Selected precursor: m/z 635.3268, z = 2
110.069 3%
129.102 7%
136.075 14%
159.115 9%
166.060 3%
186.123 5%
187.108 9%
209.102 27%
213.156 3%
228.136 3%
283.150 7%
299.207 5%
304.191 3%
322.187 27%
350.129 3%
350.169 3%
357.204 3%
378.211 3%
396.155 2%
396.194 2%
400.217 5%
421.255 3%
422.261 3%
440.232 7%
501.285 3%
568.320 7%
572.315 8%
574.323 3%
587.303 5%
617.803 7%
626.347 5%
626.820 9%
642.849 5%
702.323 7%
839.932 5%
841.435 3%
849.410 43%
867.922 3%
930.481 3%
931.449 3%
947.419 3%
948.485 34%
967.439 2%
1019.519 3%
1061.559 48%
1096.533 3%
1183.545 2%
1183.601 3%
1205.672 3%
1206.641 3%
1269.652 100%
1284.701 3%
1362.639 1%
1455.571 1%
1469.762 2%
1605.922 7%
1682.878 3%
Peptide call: AHLVFDFHQR [0.99]
PTMs: none
Chemical formula: C59H84N18O14
Theoretical neutral mass: 1268.6414 Da
Precursor mass error: -1.9 ppm
Backbone bonds with an ion: 6 of 9
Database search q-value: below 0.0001
Precursor neutral mass: 1268.639 Da
Order not fixed by the main ion series: A1-H2, H8-R10
Fragment assignments: 1269.652 parent | 1061.559 y8 | 849.410 y6 | 948.485 y7 | 209.102 b2 | 322.187 b3 | 626.820 parent-NH3²⁺ | 440.232 y3 | 568.320 b5 | 702.323 y5 | 587.303 y4 | 110.069 imm H | 421.255 b4 | 931.449 y7-NH3

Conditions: Sample conditions: organism: Schwanniomyces etchellsii; strain: CECT 11406; material: yeast cells. Protein cleavage by trypsin. Data acquired on TripleTOF 6600+.